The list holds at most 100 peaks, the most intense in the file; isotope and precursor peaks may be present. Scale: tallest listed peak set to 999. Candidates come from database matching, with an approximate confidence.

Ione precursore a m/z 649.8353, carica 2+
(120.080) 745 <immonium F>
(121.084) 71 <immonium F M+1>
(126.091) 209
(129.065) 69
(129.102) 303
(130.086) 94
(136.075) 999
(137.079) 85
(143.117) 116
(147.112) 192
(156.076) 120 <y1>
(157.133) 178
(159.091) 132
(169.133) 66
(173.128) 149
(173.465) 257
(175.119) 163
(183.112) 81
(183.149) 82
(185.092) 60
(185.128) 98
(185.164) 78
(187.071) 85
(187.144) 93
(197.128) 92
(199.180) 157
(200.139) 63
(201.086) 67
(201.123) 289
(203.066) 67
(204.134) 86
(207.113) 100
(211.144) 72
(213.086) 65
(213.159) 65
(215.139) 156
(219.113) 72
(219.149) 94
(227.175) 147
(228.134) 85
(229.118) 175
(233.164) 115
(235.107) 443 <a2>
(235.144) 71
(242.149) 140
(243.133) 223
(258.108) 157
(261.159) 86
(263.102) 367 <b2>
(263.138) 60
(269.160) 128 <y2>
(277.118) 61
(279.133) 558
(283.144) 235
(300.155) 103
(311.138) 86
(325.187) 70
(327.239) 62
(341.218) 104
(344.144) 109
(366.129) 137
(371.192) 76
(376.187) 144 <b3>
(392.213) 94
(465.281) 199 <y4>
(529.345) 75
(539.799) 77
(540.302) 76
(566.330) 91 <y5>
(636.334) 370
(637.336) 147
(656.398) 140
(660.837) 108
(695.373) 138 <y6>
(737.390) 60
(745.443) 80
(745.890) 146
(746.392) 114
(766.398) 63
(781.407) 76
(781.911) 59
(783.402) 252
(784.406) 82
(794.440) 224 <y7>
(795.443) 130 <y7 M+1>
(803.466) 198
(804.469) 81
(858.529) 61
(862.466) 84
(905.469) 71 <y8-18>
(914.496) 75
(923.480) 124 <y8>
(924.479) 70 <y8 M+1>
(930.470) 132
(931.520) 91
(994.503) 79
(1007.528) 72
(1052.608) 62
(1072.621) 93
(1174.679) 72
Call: DFLEVETPVLH
Match probability: 99%
Molecular formula: C60H91N13O19
Calculated mass: 1297.6554 Da
Precursor error: +0.5 ppm
Matched intensity: 22%
Cleavages seen: 8 of 10
Order taken from the database: D1-F2, P8-V9

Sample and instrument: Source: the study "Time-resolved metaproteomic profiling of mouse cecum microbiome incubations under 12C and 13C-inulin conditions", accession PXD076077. The proteins underwent trypsin digestion. Acquisition: HCD on Orbitrap Fusion.